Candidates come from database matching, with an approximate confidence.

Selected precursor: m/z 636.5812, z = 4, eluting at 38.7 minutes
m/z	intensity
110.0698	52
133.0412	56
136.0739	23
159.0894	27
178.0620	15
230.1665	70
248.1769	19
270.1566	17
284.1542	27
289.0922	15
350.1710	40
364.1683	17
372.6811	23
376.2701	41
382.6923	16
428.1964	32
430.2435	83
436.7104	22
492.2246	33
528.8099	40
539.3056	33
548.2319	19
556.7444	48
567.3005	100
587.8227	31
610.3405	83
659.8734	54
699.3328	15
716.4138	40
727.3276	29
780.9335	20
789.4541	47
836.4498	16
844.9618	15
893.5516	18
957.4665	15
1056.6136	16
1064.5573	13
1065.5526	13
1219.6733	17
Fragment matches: 376.2701 = y1 | 893.5516 = y3 | 1056.6136 = y4 | 528.8099 = y4++ | 1219.6733 = y5 | 610.3405 = y5++ | 659.8734 = y6++ | 716.4138 = y7++ | 780.9335 = y8++ | 844.9618 = y9++ | 430.2435 = b2 | 567.3005 = b3 | 284.1542 = b3++ | 727.3276 = b4 | 364.1683 = b4++ | 428.1964 = b5++ | 492.2246 = b6++ | 556.7444 = b7++ | 836.4498 = y9-NH3++ | 548.2319 = b7-NH3++ | 539.3056 = a3 | 699.3328 = a4 | 289.0922 = C[Carbamidomethyl]Q internal | 110.0698 = H immonium | 133.0412 = C(cam) immonium | 136.0739 = Y immonium | 230.1665 = intact tag
Rank 1: [TMT6plex]-AEHC[Carbamidomethyl]QQELVYYC[Carbamidomethyl]K[TMT6plex]K[TMT6plex] (firm, 99%)
PTMs: a TMT 6/10/11-plex tag on the N-terminus, carbamidomethylation on C4, carbamidomethylation on C12, a TMT 6/10/11-plex tag on K13 and a TMT 6/10/11-plex tag on K14 | Elemental formula: C104[13C]12H182N25[15N]3O31S2 | Theoretical neutral mass: 2542.3281 Da | Intensity explained: 77% | Backbone bonds with an ion: 11 of 13 | Organism: Mus musculus | Neutral mass: 2542.296 Da | Residues whose order the peaks leave open: A1-E2, C12-K13

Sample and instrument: The origin of the sample is Mus musculus. The sample: run type: fraction series; material: striatum; mixed conditions: vehicle + L-dopa and sitagliptin + L-dopa; fraction: fraction 01. For digestion, trypsin was used. Instrument: Orbitrap Exploris 240; fragmentation: HCD.